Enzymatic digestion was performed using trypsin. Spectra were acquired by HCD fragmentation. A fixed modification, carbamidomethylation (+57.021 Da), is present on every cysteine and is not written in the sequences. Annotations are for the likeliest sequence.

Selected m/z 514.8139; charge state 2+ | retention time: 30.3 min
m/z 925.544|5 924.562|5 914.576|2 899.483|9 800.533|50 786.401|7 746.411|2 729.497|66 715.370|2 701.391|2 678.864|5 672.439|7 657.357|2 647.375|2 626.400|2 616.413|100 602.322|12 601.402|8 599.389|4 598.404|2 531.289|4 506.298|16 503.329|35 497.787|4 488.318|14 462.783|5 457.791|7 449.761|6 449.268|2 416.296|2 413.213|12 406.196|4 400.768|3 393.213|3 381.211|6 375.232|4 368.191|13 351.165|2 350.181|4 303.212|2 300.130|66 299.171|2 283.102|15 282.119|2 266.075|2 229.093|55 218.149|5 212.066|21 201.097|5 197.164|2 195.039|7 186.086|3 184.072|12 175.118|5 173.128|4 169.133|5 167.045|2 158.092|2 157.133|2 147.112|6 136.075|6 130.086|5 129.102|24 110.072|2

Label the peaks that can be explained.
129.102 (y1-H2O); 130.086 (y1-NH3); 147.112 (y1); 158.092 (int. NA-CO); 186.086 (int. NA); 201.097 (a2); 212.066 (b2-NH3); 229.093 (b2); 282.119 (b3-H2O); 283.102 (b3-NH3); 299.171 (int. NAI); 300.130 (b3); 303.212 (y2); 400.768 (y7++); 413.213 (b4); 416.296 (y3); 457.791 (y8++); 503.329 (y4); 506.298 (precursor-NH3++); 598.404 (y5-H2O); 599.389 (y5-NH3); 616.413 (y5); 729.497 (y6); 800.533 (y7); 914.576 (y8)

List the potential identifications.
- NNAIISLRK	very high, 99%